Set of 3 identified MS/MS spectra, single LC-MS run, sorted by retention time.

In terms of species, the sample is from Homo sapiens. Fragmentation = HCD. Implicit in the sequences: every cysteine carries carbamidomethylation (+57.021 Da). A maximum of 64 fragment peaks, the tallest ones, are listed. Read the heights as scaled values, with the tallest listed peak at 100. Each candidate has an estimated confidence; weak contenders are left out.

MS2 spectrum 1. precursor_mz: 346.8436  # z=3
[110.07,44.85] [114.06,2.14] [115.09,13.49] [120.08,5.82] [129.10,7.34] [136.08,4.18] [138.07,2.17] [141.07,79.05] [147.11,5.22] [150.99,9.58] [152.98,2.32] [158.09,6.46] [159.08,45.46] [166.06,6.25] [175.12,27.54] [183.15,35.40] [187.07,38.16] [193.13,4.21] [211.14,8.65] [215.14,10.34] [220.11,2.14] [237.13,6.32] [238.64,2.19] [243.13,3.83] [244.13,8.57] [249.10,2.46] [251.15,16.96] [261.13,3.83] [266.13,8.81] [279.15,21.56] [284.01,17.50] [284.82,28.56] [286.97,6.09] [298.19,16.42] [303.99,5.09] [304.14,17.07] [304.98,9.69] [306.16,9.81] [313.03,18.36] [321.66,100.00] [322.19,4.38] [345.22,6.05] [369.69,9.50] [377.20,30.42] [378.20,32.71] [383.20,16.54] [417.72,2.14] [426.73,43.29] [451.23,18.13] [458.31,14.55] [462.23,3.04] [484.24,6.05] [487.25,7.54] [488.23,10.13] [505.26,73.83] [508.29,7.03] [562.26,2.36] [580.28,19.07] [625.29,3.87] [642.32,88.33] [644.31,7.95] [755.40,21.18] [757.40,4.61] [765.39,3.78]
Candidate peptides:
1. ADPLHQAMR [0.99]
Peak labels:
m/z 110.07: H immonium
m/z 158.09: y1-NH3
m/z 159.08: a2
m/z 175.12: y1
m/z 183.15: int PL-CO
m/z 187.07: b2
m/z 211.14: int PL
m/z 251.15: int LH
m/z 266.13: int HQ
m/z 284.82: y7+++
m/z 306.16: y2
m/z 321.66: y5++
m/z 369.69: y6-NH3++
m/z 377.20: y3
m/z 378.20: y6++
m/z 426.73: y7++
m/z 484.24: y8++
m/z 487.25: y4-H2O
m/z 488.23: y4-NH3
m/z 505.26: y4
m/z 625.29: y5-NH3
m/z 642.32: y5
m/z 644.31: b6-H2O
m/z 755.40: y6

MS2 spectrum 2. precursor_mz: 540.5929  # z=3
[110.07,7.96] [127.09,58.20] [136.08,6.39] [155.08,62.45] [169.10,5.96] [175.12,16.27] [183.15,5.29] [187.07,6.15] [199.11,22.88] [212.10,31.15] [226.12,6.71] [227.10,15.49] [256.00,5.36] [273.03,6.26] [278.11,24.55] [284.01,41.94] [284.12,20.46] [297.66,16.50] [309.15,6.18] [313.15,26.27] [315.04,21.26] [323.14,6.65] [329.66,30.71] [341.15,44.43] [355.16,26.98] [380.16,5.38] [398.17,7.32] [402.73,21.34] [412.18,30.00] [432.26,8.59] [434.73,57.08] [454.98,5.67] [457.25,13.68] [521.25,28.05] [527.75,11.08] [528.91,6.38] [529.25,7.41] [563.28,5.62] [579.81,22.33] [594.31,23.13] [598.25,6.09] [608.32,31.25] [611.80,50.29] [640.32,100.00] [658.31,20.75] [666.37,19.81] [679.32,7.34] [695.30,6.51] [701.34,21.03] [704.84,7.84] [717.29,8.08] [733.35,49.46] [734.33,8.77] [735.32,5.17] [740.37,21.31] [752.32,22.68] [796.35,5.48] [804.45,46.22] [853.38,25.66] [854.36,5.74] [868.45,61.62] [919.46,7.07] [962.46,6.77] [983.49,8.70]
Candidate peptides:
1. GPGEGPAADPLHQAM[+15.9949]R [0.99]
Peak labels:
m/z 110.07: H immonium
m/z 127.09: a2
m/z 155.08: b2
m/z 169.10: int PA
m/z 175.12: y1
m/z 187.07: int GE
m/z 212.10: b3
m/z 226.12: int GPA
m/z 284.12: int PGE
m/z 297.66: y5-CH4SO++
m/z 313.15: a4
m/z 323.14: b4-H2O
m/z 329.66: y5++
m/z 341.15: b4
m/z 355.16: int EGPA
m/z 380.16: b5-H2O
m/z 398.17: b5
m/z 402.73: y7-CH4SO++
m/z 434.73: y7++
m/z 457.25: y4-CH4SO
m/z 521.25: y4
m/z 563.28: y10++
m/z 579.81: y11-CH4SO++
m/z 594.31: y5-CH4SO
m/z 608.32: y12-CH4SO++
m/z 611.80: y11++
m/z 640.32: y12++
m/z 658.31: y5
m/z 701.34: y14-CH4SO++
m/z 704.84: y13++
m/z 733.35: y14++
m/z 752.32: b9
m/z 804.45: y7-CH4SO
m/z 868.45: y7
m/z 962.46: b11
m/z 983.49: y8

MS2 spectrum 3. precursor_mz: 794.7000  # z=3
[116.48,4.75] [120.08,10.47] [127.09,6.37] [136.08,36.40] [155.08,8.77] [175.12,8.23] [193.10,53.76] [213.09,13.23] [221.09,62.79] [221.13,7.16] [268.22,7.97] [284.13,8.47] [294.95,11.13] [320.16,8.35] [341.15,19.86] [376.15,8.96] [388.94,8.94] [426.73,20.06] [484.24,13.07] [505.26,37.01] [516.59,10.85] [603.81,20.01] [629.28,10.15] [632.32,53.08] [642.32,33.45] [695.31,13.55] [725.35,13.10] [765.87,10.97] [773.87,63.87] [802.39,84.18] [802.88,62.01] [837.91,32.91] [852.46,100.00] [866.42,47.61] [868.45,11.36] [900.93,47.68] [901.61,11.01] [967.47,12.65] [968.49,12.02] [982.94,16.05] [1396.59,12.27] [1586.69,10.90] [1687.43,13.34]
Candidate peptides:
1. [+43.0058]-KGYVCGAGPGEGPAADPLHQAMR [0.90]
Peak labels:
m/z 127.09: int GP-CO
m/z 136.08: Y immonium
m/z 155.08: int GP
m/z 175.12: y1
m/z 193.10: int GY-CO
m/z 213.09: int DP
m/z 221.09: int GY
m/z 284.13: int PGE
m/z 320.16: int GYV
m/z 341.15: int GPGE
m/z 426.73: y7++
m/z 484.24: y8++
m/z 505.26: y4
m/z 603.81: y11++
m/z 632.32: y12++
m/z 642.32: y5
m/z 725.35: y14++
m/z 773.87: y15++
m/z 802.39: y16++
m/z 837.91: y17++
m/z 852.46: y7
m/z 866.42: y18++
m/z 967.47: y8